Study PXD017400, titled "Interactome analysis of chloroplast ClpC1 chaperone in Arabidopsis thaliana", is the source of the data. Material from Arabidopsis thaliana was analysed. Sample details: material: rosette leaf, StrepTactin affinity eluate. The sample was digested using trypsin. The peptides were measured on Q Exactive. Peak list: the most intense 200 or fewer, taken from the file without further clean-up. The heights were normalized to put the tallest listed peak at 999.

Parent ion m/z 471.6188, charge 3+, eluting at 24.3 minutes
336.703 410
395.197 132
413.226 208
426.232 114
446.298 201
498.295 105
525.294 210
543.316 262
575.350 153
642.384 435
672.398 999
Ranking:
- VESKVVVPESVLK: 90%
Modified residues: none
Molecular formula: C64H113N15O20
Share of listed intensity explained: 80%
Protein's organism: Arabidopsis thaliana
What each peak is: 672.398 y(6); 642.384 b(6); 336.703 y(6)^2; 543.316 b(5); 446.298 y(4); 575.350 y(5); 426.232 b(4)-H2O